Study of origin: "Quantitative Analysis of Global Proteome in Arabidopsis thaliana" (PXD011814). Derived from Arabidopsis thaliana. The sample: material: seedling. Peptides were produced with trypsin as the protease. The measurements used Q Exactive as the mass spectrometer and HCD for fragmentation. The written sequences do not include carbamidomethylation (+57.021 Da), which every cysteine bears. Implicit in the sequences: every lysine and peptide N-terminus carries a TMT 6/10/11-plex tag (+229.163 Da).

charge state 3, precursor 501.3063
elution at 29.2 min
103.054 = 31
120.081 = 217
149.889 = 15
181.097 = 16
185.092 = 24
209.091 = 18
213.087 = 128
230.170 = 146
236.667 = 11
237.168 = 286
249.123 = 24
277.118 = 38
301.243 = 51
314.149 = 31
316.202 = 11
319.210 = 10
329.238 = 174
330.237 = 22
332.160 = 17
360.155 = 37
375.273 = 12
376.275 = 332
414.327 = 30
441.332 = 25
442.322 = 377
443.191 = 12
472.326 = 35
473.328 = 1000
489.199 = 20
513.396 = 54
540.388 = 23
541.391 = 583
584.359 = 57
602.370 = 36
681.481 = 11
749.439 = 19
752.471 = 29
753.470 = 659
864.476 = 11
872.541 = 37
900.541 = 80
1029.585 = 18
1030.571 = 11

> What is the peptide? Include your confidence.
1. VIVPDFEPK | 99%

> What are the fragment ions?
F immonium (120.08) | int PD-CO (185.09) | int PD (213.09) | whole tag (230.17) | y2++ (237.17) | int FE-CO (249.12) | int FE (277.12) | a1 (301.24) | b1 (329.24) | int PDF (360.16) | y1 (376.28) | a2 (414.33) | b2 (442.32) | y2 (473.33) | int PDFE (489.20) | a3 (513.40) | b3 (541.39) | y3-H2O (584.36) | y3 (602.37) | y4 (749.44) | b5 (753.47) | a6 (872.54) | b6 (900.54) | b7 (1029.59)

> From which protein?
Ubiquitin-activating enzyme E1 2 (UBA2, P92974), residues 819 to 827 (other genes whose proteins hold it: 1).

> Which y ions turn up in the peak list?
y1, y2, y3 and y4.

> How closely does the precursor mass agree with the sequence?
Expected m/z 501.3059; deviation +0.9 ppm.

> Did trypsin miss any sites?
There are none.